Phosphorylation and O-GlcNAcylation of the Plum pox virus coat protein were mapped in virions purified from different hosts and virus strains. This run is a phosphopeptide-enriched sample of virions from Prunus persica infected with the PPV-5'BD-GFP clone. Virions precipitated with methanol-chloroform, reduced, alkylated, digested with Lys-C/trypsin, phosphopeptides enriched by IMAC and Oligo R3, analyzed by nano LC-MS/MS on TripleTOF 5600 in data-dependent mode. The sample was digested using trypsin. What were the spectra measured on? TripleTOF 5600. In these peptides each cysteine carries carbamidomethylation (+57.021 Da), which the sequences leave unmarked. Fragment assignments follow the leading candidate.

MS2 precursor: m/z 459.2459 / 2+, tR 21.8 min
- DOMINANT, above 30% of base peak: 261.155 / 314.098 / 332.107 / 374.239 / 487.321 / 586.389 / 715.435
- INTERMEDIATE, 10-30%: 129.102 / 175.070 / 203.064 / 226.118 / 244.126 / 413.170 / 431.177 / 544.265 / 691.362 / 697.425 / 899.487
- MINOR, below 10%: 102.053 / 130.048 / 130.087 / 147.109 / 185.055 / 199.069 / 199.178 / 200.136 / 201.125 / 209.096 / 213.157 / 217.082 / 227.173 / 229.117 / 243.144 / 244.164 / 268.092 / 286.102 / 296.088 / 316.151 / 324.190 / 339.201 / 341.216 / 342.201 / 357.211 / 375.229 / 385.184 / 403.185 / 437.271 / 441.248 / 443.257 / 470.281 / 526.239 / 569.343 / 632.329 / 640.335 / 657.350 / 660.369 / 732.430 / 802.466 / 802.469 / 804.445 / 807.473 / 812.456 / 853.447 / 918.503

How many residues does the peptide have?
Peptide length = 8 residues.

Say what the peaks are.
y2 261.155; y3 374.239; y4 487.321; y4^2 244.164; y5 586.389; y6 715.435; y7 802.466; b2 203.064; b3 332.107; b4 431.177; b5 544.265; b6 657.350; y1-H2O 129.102; y1-NH3 130.087; y2-H2O 243.144; y2-NH3 244.126; y3-NH3 357.211; y6-H2O 697.425; b2-H2O 185.055; b3-H2O 314.098; b4-H2O 413.170; a2 175.070; int. SE-H2O 199.069; int. IL-CO 199.178; int. EV-CO 201.125; int. SE 217.082; int. IL 227.173; int. EV 229.117; int. SEV 316.151; int. EVI-H2O 324.190; int. ILN 341.216; int. EVI 342.201; E immonium 102.053

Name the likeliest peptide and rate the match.
1) DSEVILNK: high, 99%

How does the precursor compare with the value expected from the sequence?
A theoretical m/z of 459.2506 puts the error at -10.1 ppm.

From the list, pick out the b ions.
b2, b3, b4, b5 and b6.

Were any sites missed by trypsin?
No site was missed.

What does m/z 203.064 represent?
m/z 203.064, ion b2, the first 2 residues (DS), charge 1+.